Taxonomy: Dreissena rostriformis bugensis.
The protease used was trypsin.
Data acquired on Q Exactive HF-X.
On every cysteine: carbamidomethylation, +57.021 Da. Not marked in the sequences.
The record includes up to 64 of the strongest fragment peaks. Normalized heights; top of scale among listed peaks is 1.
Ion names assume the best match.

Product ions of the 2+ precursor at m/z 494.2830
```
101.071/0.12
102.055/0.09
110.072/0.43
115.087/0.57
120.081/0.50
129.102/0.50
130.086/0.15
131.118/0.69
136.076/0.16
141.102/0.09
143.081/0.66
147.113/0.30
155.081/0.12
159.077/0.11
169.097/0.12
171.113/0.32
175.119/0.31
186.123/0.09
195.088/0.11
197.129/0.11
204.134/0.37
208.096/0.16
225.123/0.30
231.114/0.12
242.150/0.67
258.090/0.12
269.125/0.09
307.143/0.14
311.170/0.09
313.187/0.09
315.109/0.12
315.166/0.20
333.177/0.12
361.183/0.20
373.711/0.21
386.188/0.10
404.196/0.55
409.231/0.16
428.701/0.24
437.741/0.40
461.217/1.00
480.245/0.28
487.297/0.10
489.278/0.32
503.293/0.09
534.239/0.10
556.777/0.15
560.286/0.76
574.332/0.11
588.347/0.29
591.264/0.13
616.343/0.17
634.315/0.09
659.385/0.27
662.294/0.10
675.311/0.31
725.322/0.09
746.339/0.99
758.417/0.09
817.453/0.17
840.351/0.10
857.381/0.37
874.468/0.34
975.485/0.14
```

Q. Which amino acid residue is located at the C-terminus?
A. Arginine (R)

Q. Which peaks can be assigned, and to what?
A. 175.119 (y1 +R) | 361.183 (y3 +GE) | 489.278 (y4 +K) | 588.347 (y5 +V) | 659.385 (y6 +A) | 373.711 (y7^2 +S) | 817.453 (y8 +A) | 409.231 (y8^2) | 874.468 (y9 +G) | 437.741 (y9^2) | 171.113 (b2 +LG) | 242.150 (b3 +A) | 311.170 (b4-H2O) | 315.166 (internal KGE) | 102.055 (immonium E)

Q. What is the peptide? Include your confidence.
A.
1. LGASAVKGER - 99%